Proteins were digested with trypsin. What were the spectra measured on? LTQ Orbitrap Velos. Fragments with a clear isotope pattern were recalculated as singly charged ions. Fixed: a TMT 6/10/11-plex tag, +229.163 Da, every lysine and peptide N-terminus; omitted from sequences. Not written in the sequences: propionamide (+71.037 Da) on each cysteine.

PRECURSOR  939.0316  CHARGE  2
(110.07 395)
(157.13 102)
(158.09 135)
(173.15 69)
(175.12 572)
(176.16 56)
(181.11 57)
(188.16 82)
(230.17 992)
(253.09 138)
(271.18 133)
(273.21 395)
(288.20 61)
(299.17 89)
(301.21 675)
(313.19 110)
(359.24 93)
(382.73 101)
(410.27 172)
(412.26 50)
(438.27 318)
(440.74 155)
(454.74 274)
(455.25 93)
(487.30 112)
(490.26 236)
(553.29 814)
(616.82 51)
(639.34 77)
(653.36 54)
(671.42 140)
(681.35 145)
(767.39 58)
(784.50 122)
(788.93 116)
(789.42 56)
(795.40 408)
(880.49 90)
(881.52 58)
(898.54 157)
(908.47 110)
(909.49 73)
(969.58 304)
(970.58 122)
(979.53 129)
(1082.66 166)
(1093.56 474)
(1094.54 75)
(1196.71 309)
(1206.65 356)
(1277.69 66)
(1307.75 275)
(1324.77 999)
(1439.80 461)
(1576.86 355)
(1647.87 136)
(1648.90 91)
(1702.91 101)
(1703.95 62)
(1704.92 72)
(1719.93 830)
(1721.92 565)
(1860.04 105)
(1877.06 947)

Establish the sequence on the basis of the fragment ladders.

The precursor, m/z 939.0316 with charge state 2+, has neutral mass 1876.049 Da.

y ladder from the C-terminus, baseline water + proton = 19.018:
y1 175.12: +156.10 = R
y2 288.20: +113.08 = L/I
y3 359.24: +71.04 = A
y4 487.30: +128.06 = Q
y6 671.42: +184.12 = a gap that fits A + L/I (order open)
y7 784.50: +113.08 = L/I
y8 898.54: +114.04 = N
y9 969.58: +71.04 = A
y10 1082.66: +113.08 = L/I
y11 1196.71: +114.05 = N
y12 1324.77: +128.06 = Q
y13 1439.80: +115.03 = D
y14 1576.86: +137.06 = H
Between the last y ion and the whole peptide (MH+): 300.20 = A with the terminal +229.16

From a start of one proton (1.007), the b ions read from the N-terminal end:
b1 301.21: +300.20 = A with the terminal +229.16
b2 438.27: +137.06 = H
b3 553.29: +115.02 = D
b4 681.35: +128.06 = Q
b5 795.40: +114.05 = N
b6 908.47: +113.07 = L/I
b8 1093.56: +185.09 = a gap that fits A + N, or G + Q (order open)
b9 1206.65: +113.09 = L/I
b10 1277.69: +71.04 = A

b 1277.69 plus y 487.30 differs from the neutral mass plus two protons by 113.07 = L/I

Matched peptide: AHDQNLANLALQALR. Calculated mass: 1876.048 Da. The mass differences alone cannot distinguish L from I.

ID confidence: 0.99
Matched peaks: {"y12": 1324.77, "cleaved tag": 230.17, "p": 1877.06, "b3": 553.29, "b1": 301.21, "y1": 175.12, "b8": 1093.56, "y13": 1439.80, "b5": 795.40, "imm. H": 110.07, "a1": 273.21, "b9": 1206.65, "y14": 1576.86, "b2": 438.27, "y11": 1196.71, "y9": 969.58, "y12-NH3": 1307.75, "b7^2": 490.26, "a2": 410.27, "y10": 1082.66, "y8": 898.54, "b4": 681.35, "y6": 671.42, "int(HD)": 253.09, "y1-NH3": 158.09, "y2-NH3": 271.18, "b7": 979.53, "y7": 784.50, "y14^2": 788.93, "y4": 487.30, "b6": 908.47, "int(ALQ)": 313.19, "y3": 359.24, "int(NLA)": 299.17, "b10^2": 639.34, "b10": 1277.69, "y2": 288.20, "y8-NH3": 881.52, "a4": 653.36, "int(LANL)": 412.26}